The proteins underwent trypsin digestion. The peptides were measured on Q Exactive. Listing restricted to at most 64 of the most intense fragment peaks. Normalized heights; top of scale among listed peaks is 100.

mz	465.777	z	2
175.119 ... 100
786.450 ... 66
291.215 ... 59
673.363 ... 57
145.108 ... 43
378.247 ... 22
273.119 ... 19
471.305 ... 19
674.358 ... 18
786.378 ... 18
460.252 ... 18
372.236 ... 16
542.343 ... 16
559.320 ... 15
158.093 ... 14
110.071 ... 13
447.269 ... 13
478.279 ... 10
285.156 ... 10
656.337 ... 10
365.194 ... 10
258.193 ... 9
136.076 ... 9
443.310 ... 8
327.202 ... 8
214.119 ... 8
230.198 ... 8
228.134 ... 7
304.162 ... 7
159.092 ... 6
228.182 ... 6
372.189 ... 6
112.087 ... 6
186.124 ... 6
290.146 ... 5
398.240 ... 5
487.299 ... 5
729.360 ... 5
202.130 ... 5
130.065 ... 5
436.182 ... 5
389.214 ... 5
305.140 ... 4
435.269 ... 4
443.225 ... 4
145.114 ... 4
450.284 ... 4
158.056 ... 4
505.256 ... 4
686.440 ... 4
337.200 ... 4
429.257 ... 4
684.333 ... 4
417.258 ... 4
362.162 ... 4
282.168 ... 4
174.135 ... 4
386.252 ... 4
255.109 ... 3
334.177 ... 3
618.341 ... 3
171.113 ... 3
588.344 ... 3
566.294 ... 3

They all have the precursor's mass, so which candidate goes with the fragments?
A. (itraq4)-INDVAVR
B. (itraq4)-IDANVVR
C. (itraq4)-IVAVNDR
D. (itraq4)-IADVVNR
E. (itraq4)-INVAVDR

E - (itraq4)-INVAVDR. Looking at matched b and y ions, we get 5 for A, 4 for B, 4 for C, 4 for D and 10 for E.

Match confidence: very high
Assigned peaks:
  175.12 y1 +R
  290.15 y2 +D
  389.21 y3 +V
  460.25 y4 +A
  559.32 y5 +V
  673.36 y6 +N
  258.19 b1 +(itraq4)-I
  372.24 b2 +N
  471.31 b3 +V
  542.34 b4 +A
  158.09 y1-NH3
  273.12 y2-NH3
  372.19 y3-NH3
  443.23 y4-NH3
  656.34 y6-NH3
  230.20 a1
  443.31 a3
  171.11 int. VA
  186.12 int. NV-CO
  214.12 int. NV
  285.16 int. NVA
  112.09 imm R-NH3
  145.11 cleaved tag